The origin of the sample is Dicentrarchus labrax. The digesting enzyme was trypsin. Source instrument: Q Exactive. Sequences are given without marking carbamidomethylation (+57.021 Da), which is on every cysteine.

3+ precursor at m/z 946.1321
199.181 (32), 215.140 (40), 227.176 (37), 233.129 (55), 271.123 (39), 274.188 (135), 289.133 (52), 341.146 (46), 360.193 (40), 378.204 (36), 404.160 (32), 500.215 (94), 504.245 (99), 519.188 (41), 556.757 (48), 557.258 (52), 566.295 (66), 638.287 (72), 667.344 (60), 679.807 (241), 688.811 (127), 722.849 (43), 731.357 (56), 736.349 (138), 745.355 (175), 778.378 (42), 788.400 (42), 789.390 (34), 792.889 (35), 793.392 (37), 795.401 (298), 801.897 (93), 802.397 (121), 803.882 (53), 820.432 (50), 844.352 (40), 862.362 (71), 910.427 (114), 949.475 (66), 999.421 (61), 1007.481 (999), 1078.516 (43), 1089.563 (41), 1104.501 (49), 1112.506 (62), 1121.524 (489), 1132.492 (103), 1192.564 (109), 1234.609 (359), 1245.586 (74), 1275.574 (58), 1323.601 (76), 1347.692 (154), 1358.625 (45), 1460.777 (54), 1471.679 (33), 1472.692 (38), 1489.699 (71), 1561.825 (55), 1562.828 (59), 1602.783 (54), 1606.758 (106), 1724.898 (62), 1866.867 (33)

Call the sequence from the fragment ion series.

Precursor at m/z 946.1321 and 3+, hence neutral mass 2835.374 Da.

For the y series, read from the C-terminus and start from water plus a proton (19.018):
y2 274.188: +255.170 = a gap that fits R + V (order open)
y4 566.295: +292.107 = a gap that fits E + Y (order open)
y5 667.344: +101.049 = T
y6 795.401: +128.057 = Q
y7 910.427: +115.026 = D
y8 1007.481: +97.054 = P
y9 1121.524: +114.043 = N
y10 1234.609: +113.085 = L/I
y11 1347.692: +113.083 = L/I
y12 1460.777: +113.085 = L/I
y13 1561.825: +101.048 = T
y14 1724.898: +163.073 = Y
Intact peptide (MH+) less the final y ion: 1111.48 = a stretch of undetermined residues

b series, N-terminal end first, starting from the mass of a proton (1.007):
b2 289.133: +288.126 = a gap that fits C(+57.02) + K (order open)
b3 404.160: +115.027 = D
b4 519.188: +115.028 = D
b? 862.362: +343.174 = a stretch of undetermined residues
b? 999.421: +137.059 = H
b? 1112.506: +113.085 = L/I
b? 1275.574: +163.068 = Y
b? 1489.699: +214.125 = a gap that fits L/I + T (order open)
b? 1602.783: +113.084 = L/I

Partial sequence: {288.126}DD{343.174}HLYTLLLNPDQT{292.107}{255.170}. Leu and Ile weigh the same, so both are written L.

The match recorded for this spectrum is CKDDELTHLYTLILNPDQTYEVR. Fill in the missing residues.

The gap of 288.126 is C(+57.02)K, calculated 288.126.
The gap of 343.174 is ELT, calculated 343.174.
The gap of 292.107 is YE, calculated 292.106.
The gap of 255.170 is VR, calculated 255.170.
Total: 2835.375 Da calculated, 2835.374 Da from the precursor.

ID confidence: almost certain, 99%
Peak assignments: internal LI-28 at 199.18, internal LT at 215.14, internal LI at 227.18, b2-18 at 271.12, y2 at 274.19, b2 at 289.13, internal PDQ at 341.15, internal LYT-18 at 360.19, internal LYT at 378.20, b3 at 404.16, b8^2+ at 500.22, y8^2+ at 504.25, b4 at 519.19, b9^2+ at 556.76, b9^2+ isotope at 557.26, y4 at 566.30, b10^2+ at 638.29, y5 at 667.34, b11-18^2+ at 679.81, b11^2+ at 688.81, b12-18^2+ at 736.35, b12^2+ at 745.36, y6-17 at 778.38, b13-18^2+ at 792.89, b13-18^2+ isotope at 793.39, y6 at 795.40, b13^2+ at 801.90, b13^2+ isotope at 802.40, b7-18 at 844.35, b7 at 862.36, y7 at 910.43, b8 at 999.42, y8 at 1007.48, y9-17 at 1104.50, b9 at 1112.51, y9 at 1121.52, y10 at 1234.61, b10 at 1275.57, y11 at 1347.69, y12 at 1460.78, b12-18 at 1471.68, b12-18 isotope at 1472.69, b12 at 1489.70, y13 at 1561.83, y13 isotope at 1562.83, b13 at 1602.78, y14 at 1724.90